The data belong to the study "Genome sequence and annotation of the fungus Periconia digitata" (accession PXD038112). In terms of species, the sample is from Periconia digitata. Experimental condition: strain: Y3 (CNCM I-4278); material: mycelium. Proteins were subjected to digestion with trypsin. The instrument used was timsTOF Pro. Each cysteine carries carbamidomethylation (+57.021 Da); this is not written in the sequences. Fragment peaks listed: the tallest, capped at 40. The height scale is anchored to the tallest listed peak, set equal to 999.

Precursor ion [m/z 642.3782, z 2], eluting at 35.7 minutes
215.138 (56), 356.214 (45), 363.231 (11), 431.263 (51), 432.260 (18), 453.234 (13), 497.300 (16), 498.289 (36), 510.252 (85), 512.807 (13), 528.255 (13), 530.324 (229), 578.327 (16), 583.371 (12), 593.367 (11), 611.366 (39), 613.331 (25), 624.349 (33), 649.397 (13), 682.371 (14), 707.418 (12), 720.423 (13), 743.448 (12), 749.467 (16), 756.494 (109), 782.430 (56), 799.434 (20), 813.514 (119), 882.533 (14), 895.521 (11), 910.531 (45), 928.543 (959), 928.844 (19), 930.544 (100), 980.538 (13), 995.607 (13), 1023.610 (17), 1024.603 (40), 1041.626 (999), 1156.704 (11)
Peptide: EILDGLLVGNLK (almost certain)
PTMs: none
Precursor mass error: -6.1 ppm
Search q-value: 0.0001
Neutral mass: 1282.742 Da
Order taken from the database: E1-I2, N10-K12
Matched peaks:
  1041.626 y10+
  928.543 y9+
  530.324 y5+
  813.514 y8+
  756.494 y7+
  510.252 b5-H2O+
  215.138 a2+
  431.263 y4+
  910.531 b9+
  356.214 b3+
  1024.603 y10-NH3+
  1023.610 y10-H2O+
  512.807 y10-NH3++
  453.234 b4-H2O+